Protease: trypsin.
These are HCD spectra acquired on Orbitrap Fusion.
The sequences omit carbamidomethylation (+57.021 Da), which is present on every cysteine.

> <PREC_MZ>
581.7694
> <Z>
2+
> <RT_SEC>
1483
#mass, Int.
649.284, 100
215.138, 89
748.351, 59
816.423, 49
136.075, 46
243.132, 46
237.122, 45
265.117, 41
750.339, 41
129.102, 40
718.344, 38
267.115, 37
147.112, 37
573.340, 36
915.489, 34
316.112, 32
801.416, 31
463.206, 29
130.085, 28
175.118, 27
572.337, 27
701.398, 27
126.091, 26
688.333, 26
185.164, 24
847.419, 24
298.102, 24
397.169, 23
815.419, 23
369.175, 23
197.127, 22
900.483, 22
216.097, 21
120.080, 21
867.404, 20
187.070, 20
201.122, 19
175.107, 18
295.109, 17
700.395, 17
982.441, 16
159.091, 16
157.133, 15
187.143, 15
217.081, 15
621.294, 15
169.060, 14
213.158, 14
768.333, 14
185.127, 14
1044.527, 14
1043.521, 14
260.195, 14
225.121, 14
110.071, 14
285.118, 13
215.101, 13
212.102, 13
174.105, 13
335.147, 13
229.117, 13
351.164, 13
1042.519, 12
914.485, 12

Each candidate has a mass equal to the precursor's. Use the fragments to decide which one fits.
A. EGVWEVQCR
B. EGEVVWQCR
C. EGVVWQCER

EGEVVWQCR, listed as B. Totals of matched b and y ions: 4 for A, 8 for B and 2 for C.

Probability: 99%
Fragment annotation:
159.091: imm. W
169.060: b2-H2O
175.118: y1
187.070: b2
298.102: b3-H2O
316.112: b3
335.147: y2
397.169: b4-H2O
463.206: y3
649.284: y4
748.351: y5
847.419: y6